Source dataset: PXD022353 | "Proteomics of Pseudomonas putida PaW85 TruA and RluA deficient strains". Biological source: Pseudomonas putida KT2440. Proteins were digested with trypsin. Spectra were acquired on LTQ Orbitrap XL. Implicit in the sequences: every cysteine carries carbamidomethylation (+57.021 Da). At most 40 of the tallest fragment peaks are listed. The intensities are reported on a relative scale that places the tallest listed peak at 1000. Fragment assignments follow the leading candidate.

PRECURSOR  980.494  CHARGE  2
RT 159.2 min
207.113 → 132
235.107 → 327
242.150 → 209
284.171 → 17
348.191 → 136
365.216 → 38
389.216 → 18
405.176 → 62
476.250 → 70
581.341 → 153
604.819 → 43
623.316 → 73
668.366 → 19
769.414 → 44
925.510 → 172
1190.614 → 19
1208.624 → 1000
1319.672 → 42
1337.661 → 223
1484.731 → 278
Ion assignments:
284.17,y2 +HK
581.34,y5 +PSL
668.37,y6 +S
769.41,y7 +T
925.51,y9 +GV
1208.62,y12 +PAD
604.82,y12++
1337.66,y13 +E
1484.73,y14 +F
235.11,b2 +SF
348.19,b3 +L
476.25,b4 +Q
623.32,b5 +F
1190.61,y12-H2O
1319.67,y13-H2O
207.11,a2
242.15,int. LQ
389.22,int. FLQ
405.18,int. QFE
Best hit: SFLQFEPADGVTSPSLHK
Match confidence: confident
PTMs: none; Formula: C89H134N22O28; Calculated mass: 1958.9738 Da; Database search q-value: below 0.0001; From protein: Aminopeptidase (PP_0750, Q88PU8); Location: 28-45; Protein's organism: Pseudomonas putida; Neutral mass: 1958.973 Da